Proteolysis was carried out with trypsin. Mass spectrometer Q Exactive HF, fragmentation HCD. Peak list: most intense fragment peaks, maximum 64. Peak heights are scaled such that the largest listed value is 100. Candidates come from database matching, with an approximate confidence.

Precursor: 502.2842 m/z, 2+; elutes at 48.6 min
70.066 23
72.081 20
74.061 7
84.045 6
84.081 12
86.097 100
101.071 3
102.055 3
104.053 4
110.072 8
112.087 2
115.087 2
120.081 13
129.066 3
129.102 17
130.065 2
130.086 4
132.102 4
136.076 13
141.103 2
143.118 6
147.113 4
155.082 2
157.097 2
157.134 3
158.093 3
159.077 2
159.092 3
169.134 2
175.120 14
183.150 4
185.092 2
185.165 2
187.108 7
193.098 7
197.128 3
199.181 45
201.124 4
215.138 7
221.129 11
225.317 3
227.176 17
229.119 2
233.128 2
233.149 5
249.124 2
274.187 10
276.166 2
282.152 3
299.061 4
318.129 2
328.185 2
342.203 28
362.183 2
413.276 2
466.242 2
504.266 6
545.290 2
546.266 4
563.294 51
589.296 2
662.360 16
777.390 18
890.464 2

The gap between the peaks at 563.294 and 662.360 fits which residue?
Spacing 99.066 -> valine (V), residue mass 99.068.

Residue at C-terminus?
R, that is, arginine.

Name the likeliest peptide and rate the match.
LLDVPSFGR (confidence 99%)

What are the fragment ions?
175.120	y1
466.242	y4
563.294	y5
282.152	y5 2+
662.360	y6
777.390	y7
227.176	b2
342.203	b3
158.093	y1-NH3
362.183	y3-NH3
546.266	y5-NH3
199.181	a2
157.097	PS-CO internal
169.134	VP-CO internal
185.092	PS internal
197.128	VP internal
201.124	LD-CO internal
229.119	LD internal
328.185	LDV internal
70.066	imm P
72.081	imm V
86.097	imm L/I
112.087	imm R-NH3
120.081	imm F

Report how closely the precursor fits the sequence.
From the calculated m/z, 502.2822, an error of +4.0 ppm follows.

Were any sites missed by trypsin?
No.

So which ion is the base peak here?
The m/z 86.097 peak is imm L/I, meaning the immonium ion of leucine or isoleucine.

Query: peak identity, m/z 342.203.
What appears at m/z 342.203 is b3, namely the first 3 residues (LLD), charge 1+.